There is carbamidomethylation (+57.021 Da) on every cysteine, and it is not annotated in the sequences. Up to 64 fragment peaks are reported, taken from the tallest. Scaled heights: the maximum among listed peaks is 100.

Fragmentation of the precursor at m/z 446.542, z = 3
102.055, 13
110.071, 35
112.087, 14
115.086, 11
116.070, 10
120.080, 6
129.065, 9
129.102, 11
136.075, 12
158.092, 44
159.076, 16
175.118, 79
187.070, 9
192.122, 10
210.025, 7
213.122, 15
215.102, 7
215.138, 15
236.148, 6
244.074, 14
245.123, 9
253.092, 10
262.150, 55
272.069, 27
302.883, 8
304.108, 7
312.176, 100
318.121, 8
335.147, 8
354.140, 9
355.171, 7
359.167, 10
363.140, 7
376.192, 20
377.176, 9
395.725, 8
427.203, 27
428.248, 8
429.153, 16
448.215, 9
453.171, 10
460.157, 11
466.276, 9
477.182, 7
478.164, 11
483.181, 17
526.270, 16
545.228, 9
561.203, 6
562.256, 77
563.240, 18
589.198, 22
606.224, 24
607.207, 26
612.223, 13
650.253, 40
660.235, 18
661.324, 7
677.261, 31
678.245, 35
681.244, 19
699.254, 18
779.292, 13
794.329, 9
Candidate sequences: {"DTHEESLVDHR": "99%"}
Mods: none
Chemical formula: C54H84N18O22
Calculated monoisotopic mass: 1336.6008 Da
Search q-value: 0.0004
Taxon: Mus musculus
Explained peaks: {"312.18": "y2", "175.12": "y1", "158.09": "y1-NH3", "110.07": "H immonium", "427.20": "y3", "681.24": "b6-H2O", "699.25": "b6", "483.18": "b4", "526.27": "y4", "112.09": "R-NH3 immonium", "102.06": "E immonium", "612.22": "b5", "354.14": "b3", "794.33": "b7-H2O"}

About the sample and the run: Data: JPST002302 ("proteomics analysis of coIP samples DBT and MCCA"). Sample: Mus musculus. Digestion: trypsin. The instrument in this experiment was Q Exactive; ions were fragmented by HCD.